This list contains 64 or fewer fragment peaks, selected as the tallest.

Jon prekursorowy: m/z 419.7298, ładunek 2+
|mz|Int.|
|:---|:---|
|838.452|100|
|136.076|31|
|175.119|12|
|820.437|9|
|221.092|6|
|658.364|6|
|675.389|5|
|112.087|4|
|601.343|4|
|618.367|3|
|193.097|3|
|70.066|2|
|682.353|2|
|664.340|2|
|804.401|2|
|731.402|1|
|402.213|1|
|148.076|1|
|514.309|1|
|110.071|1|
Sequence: YGSSLRR 98%
Theoretical neutral mass: 837.4457 Da; Error: -0.8 ppm; Matched intensity: 89%; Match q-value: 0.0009
Identified fragments: 112.087 (imm(R-NH3)); 136.076 (imm(Y)); 175.119 (y(1)); 193.097 (a(2)); 221.092 (b(2)); 514.309 (y(4)-NH3); 601.343 (y(5)-NH3); 618.367 (y(5)); 658.364 (y(6)-NH3); 664.340 (b(6)); 675.389 (y(6)); 838.452 (prec)

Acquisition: Species listed for the study: Chlamydomonas reinhardtii and Saccharomyces cerevisiae. Recorded for this sample: material: cell lysate; medium: full medium with 2% glucose; extract: GFP-Trap co-immunoprecipitation, on-bead tryptic digest. Digestion was done with trypsin. Instrument of acquisition: Q Exactive HF. Fragments with a clear isotope pattern were recalculated as singly charged ions.